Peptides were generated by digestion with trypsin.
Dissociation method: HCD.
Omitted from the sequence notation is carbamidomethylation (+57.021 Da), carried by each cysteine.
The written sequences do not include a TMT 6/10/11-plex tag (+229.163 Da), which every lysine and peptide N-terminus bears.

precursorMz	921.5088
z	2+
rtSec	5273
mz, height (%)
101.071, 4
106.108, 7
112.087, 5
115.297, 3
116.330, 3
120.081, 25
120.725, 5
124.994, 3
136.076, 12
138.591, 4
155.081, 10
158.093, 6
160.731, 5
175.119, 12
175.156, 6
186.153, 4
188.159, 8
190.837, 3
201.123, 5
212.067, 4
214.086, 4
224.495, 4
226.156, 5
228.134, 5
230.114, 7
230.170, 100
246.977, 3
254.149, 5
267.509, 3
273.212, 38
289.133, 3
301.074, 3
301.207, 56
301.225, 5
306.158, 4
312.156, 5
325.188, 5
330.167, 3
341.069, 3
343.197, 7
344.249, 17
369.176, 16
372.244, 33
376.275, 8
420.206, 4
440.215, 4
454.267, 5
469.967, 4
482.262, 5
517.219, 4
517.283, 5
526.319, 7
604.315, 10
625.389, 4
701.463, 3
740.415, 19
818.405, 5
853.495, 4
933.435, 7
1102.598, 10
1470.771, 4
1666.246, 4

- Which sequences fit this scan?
  AAPGVDLTQLLNNMR
Match probability: 0.99

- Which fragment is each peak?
  175.119 is y1; 306.158 is y2; 420.206 is y3; 1102.598 is y9; 1470.771 is y13; 301.207 is b1; 372.244 is b2; 526.319 is b4; 625.389 is b5; 740.415 is b6; 853.495 is b7; 158.093 is y1-NH3; 289.133 is y2-NH3; 517.219 is y4-NH3; 273.212 is a1; 344.249 is a2; 254.149 is internal PGV; 312.156 is internal DLT-H2O; 325.188 is internal APGV; 330.167 is internal DLT; 343.197 is internal LTQ; 369.176 is internal PGVD; 482.262 is internal PGVDL; 101.071 is Q immonium; 112.087 is R-NH3 immonium; 230.170 is tag ion

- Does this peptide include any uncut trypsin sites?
  None present.

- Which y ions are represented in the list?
  y1, y2, y3, y9 and y13.

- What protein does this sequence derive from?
  Keratin, type I cytoskeletal 10 (KRT10, P13645), residues 308 to 322.